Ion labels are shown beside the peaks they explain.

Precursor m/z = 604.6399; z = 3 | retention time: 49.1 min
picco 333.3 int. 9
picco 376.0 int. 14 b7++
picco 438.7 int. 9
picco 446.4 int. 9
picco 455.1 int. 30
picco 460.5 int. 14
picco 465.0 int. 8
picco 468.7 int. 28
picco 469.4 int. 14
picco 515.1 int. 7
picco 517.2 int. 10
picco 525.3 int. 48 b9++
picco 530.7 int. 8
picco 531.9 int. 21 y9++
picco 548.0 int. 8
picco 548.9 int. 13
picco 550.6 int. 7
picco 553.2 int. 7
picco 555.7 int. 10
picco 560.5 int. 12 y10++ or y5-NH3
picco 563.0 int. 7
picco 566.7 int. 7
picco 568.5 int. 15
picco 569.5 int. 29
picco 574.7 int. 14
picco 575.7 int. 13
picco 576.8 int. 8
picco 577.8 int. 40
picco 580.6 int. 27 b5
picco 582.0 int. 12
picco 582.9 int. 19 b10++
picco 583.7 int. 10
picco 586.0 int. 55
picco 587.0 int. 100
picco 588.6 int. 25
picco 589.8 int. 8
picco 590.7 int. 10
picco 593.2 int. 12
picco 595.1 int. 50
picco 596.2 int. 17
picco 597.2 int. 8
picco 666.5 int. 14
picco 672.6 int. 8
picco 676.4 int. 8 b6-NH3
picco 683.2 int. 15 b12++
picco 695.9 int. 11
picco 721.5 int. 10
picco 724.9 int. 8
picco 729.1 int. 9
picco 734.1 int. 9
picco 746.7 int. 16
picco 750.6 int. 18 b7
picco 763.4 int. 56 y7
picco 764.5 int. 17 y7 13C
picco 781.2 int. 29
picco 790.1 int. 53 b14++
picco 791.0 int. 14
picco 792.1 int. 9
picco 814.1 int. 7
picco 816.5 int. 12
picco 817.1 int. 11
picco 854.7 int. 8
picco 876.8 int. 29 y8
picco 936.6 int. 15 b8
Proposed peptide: RHDGNIGWIDAETIKS 99%
Modifications: none; Chemical formula: C78H122N24O26; Bonds covered: 7 of 15; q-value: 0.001; Neutral mass: 1810.898 Da; Residues whose order the peaks leave open: R1-N5, I6-G7, A11-E12, T13-I14, K15-S16

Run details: Protease: trypsin. Instrument of acquisition: LTQ Orbitrap Elite. Fragment masses are of low resolution, good to about 0.5 m/z.